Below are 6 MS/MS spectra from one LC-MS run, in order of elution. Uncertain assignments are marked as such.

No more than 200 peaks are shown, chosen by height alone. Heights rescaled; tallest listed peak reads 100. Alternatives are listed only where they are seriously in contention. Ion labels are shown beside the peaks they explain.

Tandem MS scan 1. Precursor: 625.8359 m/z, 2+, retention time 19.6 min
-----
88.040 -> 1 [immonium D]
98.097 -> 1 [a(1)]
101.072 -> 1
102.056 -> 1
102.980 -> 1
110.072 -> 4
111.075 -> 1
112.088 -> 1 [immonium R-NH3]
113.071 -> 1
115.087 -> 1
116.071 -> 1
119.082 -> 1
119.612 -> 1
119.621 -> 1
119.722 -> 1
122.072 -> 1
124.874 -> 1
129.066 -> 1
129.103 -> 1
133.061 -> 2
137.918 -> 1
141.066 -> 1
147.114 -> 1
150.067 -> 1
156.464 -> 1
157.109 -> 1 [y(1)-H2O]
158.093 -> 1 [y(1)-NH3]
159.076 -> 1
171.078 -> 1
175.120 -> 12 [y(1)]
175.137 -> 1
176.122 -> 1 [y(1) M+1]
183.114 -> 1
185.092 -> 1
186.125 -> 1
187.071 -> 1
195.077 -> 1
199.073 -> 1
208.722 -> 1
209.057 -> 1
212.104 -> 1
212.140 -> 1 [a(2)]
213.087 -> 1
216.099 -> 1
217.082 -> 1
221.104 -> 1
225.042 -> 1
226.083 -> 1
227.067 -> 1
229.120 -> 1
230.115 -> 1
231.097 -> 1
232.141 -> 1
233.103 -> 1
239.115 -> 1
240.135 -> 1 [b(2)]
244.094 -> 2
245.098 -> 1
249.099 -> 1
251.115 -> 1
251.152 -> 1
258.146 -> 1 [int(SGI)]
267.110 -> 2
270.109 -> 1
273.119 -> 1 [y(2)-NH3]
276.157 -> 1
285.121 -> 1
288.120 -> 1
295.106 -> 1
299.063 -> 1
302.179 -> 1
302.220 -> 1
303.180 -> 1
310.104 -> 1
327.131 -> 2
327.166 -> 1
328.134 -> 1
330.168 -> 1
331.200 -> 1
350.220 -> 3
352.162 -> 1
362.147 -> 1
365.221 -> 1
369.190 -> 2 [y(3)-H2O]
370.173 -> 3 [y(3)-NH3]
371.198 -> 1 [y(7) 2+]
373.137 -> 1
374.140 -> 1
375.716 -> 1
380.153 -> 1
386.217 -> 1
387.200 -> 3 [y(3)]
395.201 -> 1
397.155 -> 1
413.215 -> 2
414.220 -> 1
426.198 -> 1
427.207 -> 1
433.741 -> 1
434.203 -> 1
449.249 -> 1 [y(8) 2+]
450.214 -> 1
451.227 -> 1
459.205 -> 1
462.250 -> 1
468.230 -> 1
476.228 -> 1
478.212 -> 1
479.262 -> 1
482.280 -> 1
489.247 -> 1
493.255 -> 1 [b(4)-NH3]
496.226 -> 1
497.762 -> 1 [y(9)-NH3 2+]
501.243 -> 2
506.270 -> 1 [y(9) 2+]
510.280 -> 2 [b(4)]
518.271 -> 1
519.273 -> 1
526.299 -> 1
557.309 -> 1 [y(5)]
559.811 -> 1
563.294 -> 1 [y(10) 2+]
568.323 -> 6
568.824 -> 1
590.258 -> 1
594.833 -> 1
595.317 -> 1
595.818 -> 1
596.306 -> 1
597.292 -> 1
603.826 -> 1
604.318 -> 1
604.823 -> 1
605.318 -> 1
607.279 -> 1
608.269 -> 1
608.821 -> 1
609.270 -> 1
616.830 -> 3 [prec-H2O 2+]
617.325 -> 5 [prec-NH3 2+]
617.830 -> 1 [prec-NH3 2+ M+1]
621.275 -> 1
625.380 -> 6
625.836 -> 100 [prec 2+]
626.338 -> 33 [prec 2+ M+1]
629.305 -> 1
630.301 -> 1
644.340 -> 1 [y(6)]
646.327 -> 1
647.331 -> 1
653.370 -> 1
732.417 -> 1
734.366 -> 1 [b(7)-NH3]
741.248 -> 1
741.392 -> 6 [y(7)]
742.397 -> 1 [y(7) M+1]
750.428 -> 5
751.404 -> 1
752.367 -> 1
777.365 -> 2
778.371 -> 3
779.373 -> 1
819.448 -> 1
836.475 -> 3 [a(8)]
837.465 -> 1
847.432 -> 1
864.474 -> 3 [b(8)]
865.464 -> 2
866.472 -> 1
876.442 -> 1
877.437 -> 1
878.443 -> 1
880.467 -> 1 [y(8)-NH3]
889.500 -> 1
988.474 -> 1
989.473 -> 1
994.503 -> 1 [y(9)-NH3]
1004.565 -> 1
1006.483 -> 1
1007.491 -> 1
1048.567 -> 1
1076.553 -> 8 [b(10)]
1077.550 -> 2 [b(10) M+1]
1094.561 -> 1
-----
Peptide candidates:
1. [+26.0157]-VNNRPSGIPDR	strong
Calculated mass: 1249.6527 Da | Precursor neutral mass: 1249.657 Da | Residues whose order the peaks leave open: G7-I8, P9-D10

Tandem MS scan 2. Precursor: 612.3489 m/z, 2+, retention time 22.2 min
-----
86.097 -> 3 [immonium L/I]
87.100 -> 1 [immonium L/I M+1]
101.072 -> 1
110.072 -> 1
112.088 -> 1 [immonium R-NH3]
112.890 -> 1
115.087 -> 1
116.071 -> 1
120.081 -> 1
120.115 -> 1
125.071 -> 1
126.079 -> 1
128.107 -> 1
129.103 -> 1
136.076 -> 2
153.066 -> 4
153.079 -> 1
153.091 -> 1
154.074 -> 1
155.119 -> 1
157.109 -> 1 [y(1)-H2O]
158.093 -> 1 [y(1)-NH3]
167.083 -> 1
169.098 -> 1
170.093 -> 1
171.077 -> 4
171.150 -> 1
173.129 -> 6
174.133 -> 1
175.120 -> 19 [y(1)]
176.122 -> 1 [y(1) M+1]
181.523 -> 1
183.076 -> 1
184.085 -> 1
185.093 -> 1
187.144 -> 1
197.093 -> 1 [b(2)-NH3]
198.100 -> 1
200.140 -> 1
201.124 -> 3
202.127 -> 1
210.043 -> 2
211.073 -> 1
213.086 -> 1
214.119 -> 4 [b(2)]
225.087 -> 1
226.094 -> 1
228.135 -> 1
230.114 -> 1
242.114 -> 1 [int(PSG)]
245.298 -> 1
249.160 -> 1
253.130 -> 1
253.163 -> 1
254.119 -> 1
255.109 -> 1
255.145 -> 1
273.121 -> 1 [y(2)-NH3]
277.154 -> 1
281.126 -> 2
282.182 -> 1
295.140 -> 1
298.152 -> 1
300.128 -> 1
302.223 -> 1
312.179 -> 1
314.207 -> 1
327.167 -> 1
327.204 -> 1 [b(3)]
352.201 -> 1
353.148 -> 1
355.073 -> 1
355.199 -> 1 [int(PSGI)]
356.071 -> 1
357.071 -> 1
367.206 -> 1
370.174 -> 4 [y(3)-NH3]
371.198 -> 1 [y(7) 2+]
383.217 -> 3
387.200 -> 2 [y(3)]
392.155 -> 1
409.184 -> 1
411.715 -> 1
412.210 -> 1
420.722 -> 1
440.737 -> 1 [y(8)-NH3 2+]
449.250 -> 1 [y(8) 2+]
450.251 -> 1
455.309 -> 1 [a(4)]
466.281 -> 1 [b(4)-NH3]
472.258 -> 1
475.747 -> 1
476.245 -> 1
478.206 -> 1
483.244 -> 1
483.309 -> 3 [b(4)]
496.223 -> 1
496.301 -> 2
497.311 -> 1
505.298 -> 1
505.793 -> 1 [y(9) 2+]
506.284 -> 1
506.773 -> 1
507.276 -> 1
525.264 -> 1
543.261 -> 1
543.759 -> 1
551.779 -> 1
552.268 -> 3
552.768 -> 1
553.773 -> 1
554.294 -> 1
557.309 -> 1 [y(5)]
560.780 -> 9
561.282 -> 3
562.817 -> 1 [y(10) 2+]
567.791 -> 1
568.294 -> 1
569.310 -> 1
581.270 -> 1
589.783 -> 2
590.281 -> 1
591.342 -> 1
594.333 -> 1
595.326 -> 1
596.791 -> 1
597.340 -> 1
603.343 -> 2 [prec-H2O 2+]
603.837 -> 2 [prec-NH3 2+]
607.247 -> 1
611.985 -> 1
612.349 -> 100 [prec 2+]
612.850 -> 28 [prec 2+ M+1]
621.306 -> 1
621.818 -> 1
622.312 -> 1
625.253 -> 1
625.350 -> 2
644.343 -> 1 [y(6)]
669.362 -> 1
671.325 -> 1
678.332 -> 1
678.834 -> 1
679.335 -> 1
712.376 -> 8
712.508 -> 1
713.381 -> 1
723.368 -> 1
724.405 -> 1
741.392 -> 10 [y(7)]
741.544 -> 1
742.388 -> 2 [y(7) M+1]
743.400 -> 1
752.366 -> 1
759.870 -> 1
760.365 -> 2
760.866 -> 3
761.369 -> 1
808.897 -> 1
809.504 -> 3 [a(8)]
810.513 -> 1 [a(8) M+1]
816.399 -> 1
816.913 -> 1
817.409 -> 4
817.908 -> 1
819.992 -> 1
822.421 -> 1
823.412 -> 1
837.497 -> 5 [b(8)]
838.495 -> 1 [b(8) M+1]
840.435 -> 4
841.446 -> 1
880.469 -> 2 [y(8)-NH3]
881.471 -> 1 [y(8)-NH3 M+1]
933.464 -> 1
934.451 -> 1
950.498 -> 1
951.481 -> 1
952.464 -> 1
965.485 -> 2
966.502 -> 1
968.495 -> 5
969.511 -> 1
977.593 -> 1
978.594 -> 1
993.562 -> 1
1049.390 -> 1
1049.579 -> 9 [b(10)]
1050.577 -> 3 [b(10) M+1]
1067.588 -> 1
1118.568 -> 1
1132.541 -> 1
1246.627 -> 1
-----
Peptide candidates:
1. VNLRPSGIPDR	moderate
Precursor neutral mass: 1222.683 Da

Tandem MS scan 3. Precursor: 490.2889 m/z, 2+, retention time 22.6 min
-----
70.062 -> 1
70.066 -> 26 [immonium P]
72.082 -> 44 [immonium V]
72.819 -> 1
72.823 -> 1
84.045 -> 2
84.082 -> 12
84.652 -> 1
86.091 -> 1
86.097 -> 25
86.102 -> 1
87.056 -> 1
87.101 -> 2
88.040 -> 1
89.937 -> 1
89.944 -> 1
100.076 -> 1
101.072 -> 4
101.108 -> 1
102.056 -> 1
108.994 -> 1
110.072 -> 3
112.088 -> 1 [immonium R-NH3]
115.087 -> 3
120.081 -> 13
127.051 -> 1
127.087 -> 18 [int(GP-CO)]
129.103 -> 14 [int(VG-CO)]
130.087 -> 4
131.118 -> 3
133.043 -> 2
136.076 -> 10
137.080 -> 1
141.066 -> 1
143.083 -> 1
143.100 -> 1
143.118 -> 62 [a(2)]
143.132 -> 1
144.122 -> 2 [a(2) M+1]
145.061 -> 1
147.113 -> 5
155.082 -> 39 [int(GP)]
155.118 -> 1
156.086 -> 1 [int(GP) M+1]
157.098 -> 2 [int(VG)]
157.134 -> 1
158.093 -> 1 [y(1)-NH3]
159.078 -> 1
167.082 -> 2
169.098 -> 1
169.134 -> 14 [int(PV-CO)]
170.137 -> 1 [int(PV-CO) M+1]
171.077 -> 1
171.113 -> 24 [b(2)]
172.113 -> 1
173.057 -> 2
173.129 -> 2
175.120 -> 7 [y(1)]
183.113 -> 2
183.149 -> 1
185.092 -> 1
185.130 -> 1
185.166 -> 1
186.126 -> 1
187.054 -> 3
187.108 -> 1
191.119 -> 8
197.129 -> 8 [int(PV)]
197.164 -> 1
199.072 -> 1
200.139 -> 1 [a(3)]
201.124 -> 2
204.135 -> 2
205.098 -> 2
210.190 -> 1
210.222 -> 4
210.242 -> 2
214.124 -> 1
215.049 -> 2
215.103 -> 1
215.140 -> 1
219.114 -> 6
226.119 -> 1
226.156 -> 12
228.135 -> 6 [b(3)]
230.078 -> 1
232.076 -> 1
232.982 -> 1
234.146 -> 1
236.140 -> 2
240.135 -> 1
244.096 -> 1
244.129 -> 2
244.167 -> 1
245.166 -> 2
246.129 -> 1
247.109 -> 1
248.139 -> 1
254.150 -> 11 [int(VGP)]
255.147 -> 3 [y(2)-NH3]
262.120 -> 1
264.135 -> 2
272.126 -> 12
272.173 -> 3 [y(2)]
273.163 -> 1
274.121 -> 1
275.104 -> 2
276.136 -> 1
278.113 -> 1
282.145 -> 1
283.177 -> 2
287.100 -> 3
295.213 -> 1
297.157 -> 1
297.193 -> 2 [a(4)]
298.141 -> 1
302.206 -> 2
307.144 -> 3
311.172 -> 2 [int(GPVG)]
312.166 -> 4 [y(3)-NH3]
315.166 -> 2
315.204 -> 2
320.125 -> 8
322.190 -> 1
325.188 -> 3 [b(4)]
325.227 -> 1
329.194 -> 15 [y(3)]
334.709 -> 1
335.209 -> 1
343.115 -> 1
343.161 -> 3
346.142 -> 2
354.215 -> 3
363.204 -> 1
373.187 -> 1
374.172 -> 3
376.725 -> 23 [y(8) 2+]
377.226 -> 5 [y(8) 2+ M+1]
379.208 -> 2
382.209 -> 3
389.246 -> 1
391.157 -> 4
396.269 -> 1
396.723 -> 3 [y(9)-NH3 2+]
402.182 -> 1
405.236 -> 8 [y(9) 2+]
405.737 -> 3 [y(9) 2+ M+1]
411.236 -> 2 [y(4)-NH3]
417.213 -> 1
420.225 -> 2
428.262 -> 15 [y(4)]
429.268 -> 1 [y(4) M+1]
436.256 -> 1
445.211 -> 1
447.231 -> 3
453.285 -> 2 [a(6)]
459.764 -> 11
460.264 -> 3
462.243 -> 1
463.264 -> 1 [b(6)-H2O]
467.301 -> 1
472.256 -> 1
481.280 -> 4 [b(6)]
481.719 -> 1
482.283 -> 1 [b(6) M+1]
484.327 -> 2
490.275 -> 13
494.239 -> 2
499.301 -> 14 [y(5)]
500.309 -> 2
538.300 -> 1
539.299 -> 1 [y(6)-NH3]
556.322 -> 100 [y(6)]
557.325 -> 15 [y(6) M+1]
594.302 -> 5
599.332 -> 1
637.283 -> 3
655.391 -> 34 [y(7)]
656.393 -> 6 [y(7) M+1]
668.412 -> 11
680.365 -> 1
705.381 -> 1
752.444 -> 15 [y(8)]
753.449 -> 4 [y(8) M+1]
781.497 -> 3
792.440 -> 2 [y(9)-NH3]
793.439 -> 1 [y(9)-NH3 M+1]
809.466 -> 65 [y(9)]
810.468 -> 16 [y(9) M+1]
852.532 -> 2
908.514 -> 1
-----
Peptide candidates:
1. AVGPVGAVGPR	very strong
Calculated mass: 978.5611 Da | Precursor neutral mass: 978.563 Da | Termini: one end was not made by the enzyme | Residues whose order the peaks leave open: A1-V2

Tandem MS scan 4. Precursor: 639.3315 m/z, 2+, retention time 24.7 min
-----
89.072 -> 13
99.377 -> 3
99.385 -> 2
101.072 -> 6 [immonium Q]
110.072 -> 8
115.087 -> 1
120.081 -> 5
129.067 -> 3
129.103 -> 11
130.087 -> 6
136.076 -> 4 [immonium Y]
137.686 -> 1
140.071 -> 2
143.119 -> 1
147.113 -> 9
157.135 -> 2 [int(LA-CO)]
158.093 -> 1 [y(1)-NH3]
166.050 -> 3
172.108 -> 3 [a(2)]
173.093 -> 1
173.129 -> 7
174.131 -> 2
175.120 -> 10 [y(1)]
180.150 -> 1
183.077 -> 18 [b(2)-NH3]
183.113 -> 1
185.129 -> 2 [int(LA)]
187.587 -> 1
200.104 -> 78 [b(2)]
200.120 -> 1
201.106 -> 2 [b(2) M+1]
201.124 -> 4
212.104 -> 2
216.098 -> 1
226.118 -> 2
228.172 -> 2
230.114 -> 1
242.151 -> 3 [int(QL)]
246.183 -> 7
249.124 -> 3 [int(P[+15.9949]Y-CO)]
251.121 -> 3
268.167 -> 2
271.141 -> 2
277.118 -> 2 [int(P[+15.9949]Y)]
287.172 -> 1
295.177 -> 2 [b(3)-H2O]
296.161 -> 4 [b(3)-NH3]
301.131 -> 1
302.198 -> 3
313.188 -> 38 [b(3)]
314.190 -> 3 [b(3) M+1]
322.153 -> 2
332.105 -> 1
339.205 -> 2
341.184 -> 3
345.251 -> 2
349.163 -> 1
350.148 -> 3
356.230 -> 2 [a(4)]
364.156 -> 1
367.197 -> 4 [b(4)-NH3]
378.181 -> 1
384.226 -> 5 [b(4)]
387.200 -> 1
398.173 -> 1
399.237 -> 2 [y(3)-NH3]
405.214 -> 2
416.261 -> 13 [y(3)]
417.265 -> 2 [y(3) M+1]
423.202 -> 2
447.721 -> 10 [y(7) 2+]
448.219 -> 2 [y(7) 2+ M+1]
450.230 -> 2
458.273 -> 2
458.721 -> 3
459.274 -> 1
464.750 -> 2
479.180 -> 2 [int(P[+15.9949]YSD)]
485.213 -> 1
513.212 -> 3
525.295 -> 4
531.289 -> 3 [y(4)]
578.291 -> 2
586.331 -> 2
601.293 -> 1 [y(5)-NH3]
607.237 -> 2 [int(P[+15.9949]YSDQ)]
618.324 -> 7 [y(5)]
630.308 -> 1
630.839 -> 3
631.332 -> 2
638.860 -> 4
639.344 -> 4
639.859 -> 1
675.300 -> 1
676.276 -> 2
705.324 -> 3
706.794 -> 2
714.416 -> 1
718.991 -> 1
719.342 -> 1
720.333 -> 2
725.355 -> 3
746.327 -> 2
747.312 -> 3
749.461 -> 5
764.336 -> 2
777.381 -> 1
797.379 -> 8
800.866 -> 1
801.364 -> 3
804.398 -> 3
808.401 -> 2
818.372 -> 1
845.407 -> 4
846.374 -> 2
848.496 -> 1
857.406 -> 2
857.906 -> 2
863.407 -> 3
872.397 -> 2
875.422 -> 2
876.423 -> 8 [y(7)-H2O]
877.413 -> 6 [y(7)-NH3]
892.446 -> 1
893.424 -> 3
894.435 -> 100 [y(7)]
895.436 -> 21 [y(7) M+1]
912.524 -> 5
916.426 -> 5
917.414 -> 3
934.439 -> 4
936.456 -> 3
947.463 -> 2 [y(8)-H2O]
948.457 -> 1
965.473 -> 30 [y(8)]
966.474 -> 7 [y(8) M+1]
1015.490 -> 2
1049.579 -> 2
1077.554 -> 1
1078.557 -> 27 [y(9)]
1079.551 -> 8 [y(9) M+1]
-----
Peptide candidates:
1. AQLAP[+15.9949]YSDQLR	weak
Precursor neutral mass: 1276.648 Da

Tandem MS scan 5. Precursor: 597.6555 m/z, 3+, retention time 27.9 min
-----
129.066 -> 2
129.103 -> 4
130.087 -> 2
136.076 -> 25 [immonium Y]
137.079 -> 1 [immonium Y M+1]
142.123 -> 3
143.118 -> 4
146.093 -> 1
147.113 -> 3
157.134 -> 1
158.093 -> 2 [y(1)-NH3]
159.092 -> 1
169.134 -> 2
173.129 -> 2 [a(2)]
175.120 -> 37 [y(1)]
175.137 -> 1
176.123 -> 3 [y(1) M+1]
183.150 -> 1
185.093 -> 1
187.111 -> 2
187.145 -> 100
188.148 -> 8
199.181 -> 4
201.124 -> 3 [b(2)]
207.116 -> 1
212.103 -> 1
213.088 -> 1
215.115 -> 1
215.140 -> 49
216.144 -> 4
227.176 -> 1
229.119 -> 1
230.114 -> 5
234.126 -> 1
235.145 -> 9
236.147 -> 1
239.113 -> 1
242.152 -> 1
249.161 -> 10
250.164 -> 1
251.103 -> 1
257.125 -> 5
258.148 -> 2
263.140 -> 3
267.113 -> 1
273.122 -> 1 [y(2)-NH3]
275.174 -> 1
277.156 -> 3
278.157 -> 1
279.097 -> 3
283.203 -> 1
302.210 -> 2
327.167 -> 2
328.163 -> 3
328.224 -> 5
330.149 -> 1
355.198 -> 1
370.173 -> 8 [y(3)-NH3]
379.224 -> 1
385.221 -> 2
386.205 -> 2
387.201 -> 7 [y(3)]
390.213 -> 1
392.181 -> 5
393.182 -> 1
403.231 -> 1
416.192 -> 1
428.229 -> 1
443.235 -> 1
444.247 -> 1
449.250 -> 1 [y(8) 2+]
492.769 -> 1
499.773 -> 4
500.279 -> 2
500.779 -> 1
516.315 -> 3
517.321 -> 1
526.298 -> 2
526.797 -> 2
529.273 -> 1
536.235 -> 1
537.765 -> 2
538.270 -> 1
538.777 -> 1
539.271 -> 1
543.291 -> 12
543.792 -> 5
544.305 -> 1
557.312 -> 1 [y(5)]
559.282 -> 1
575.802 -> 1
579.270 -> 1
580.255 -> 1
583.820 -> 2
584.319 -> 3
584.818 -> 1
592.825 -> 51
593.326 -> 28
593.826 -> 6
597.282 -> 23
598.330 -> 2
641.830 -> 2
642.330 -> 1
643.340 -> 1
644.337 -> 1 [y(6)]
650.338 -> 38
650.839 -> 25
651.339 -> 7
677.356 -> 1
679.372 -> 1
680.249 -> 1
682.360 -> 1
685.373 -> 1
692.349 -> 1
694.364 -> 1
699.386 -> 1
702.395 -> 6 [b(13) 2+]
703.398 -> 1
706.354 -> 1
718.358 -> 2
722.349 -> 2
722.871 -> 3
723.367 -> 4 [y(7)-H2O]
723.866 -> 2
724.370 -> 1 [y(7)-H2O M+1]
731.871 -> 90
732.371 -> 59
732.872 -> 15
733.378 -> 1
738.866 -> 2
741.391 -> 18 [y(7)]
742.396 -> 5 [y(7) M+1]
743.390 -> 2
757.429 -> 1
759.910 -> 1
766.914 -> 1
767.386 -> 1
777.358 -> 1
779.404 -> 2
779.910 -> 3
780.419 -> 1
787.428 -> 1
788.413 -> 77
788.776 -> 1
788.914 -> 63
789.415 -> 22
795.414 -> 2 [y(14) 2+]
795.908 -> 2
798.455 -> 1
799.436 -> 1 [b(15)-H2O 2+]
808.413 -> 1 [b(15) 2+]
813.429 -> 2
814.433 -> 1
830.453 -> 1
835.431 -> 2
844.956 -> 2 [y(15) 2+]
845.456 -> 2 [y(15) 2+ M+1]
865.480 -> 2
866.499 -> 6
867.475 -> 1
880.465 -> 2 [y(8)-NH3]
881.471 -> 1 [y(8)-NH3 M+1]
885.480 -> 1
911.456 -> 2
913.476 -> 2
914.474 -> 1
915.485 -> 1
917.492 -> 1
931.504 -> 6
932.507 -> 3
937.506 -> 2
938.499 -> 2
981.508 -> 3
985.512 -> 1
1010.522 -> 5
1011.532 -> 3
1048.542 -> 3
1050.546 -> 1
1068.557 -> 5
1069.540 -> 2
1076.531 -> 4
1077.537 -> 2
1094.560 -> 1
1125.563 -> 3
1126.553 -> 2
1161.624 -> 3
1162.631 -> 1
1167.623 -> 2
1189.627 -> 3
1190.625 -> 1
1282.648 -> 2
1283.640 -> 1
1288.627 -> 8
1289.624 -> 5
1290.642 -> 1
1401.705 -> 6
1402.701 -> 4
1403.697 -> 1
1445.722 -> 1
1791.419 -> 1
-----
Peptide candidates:
1. TVIYSSNKRPSGIPDR via the M+1 peak	weak
2. TVIYSSN[+0.9840]KRPSGIPDR	very weak
The extra dalton could be deamidation or an isotope peak.
Precursor neutral mass: 1789.945 Da (M+1 peak)

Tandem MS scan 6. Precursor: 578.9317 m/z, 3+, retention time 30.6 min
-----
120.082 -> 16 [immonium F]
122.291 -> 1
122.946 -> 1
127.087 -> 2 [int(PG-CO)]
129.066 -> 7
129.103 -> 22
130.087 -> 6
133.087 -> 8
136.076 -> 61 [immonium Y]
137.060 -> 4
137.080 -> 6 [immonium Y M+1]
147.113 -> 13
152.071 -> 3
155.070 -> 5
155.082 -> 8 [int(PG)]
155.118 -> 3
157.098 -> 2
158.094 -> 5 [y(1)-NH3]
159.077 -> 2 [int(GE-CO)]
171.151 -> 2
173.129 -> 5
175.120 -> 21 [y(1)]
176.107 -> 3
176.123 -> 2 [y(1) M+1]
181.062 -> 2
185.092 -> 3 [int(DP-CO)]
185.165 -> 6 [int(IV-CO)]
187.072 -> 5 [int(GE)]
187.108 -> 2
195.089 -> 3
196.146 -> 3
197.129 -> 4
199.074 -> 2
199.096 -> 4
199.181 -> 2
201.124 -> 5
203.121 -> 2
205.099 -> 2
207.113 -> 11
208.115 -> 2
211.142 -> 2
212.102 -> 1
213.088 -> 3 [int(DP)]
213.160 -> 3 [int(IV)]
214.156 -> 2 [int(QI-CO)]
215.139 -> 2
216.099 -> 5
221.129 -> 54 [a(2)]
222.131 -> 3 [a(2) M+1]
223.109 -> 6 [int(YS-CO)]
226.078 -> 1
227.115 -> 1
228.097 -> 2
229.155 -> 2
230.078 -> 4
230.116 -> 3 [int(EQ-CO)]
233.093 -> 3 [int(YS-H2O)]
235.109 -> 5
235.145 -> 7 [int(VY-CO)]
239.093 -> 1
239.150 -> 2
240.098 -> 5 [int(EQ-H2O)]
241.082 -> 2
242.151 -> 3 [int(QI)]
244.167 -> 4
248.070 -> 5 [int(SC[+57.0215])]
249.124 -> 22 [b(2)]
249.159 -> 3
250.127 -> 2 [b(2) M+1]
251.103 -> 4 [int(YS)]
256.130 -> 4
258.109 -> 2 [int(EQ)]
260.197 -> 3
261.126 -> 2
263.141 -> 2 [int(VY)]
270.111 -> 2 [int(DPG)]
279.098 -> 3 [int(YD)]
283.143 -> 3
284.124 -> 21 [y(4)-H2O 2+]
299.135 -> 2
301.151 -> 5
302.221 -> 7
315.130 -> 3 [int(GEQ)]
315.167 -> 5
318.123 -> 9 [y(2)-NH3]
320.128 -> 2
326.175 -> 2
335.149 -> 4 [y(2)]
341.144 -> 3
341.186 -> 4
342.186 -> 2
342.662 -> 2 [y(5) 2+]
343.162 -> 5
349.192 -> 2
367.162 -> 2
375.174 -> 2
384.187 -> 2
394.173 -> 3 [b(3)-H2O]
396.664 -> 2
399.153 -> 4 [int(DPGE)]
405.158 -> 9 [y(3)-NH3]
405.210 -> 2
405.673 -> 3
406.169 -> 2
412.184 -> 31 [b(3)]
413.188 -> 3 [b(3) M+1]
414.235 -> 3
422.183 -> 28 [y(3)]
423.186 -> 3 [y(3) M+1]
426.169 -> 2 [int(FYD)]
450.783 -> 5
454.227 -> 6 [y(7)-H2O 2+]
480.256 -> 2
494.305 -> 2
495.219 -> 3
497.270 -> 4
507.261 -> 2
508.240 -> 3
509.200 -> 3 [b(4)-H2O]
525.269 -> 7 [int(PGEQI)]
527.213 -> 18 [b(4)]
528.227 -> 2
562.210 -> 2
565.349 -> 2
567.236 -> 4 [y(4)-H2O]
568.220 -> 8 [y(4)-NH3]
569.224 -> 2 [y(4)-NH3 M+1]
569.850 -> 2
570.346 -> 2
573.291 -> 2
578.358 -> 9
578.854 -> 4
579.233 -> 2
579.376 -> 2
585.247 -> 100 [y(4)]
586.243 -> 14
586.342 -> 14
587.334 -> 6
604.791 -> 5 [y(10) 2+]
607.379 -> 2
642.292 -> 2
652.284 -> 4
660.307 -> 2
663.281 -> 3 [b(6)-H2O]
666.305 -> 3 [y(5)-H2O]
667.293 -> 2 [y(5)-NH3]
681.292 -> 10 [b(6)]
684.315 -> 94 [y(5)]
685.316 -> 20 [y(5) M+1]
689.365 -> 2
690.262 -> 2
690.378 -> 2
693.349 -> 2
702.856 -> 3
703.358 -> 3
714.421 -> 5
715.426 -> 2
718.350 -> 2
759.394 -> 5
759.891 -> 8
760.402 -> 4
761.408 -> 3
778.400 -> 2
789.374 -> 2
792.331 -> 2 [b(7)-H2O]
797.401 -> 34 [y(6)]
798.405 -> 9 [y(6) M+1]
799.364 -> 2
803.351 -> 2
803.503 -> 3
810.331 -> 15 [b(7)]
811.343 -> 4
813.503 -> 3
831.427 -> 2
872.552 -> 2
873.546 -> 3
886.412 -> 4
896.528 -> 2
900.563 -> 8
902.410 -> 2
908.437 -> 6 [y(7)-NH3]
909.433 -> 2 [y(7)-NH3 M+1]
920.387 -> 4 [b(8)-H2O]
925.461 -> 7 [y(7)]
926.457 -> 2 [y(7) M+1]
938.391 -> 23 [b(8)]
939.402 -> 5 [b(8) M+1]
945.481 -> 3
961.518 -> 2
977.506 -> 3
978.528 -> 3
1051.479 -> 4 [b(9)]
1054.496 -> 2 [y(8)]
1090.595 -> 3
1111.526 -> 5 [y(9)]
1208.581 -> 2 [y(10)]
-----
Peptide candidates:
1. TFYDPGEQIVYSC[+57.0215]R	very strong
Calculated mass: 1733.7719 Da | Precursor neutral mass: 1733.773 Da | Residues whose order the peaks leave open: T1-F2

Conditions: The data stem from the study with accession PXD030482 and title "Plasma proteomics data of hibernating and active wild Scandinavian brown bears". Biological source: Ursus arctos arctos. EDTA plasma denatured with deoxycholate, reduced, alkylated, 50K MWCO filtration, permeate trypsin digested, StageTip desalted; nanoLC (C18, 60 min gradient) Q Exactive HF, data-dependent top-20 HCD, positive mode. Sample details: material: blood plasma (EDTA); extract: 50K MWCO filter permeate. The digesting enzyme was trypsin. How were the spectra acquired? On Q Exactive HF, using HCD.